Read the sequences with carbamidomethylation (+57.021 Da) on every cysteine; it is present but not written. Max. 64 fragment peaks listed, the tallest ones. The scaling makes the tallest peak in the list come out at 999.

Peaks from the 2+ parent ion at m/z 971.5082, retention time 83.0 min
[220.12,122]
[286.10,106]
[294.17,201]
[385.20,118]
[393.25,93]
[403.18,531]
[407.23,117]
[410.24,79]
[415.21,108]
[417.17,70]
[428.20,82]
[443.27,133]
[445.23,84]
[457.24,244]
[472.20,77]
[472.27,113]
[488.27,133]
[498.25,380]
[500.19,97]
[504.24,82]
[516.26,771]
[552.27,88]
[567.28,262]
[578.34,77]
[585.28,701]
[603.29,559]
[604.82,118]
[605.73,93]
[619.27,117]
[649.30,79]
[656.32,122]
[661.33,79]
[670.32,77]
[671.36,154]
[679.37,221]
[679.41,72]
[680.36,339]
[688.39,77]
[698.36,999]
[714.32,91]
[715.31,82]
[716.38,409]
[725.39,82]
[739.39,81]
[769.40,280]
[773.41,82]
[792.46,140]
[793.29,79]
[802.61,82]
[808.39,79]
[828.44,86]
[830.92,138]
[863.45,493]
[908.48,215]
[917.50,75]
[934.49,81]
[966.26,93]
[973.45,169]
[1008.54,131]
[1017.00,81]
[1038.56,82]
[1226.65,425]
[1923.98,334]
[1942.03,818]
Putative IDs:
1. TTAELSIFATDINTAVFK (prob. 99%)
Chemical formula: C88H140N20O29 | Calculated mass: 1941.0095 Da | Mass error: -3.9 ppm | Explained intensity: 48% | Backbone bonds with an ion: 9 of 17 | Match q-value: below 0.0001 | Precursor neutral mass: 1941.002 Da
Peak annotations: y3 393.25, y6 679.37, y7 792.46, y9 1008.54, y11 1226.65, b4 403.18, b5 516.26, b6 603.29, b7 716.38, b8 863.45, b9 934.49, y11-H2O²⁺ 604.82, b5-H2O 498.25, b6-H2O 585.28, b7-H2O 698.36, a7 688.39

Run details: Proteolysis: trypsin.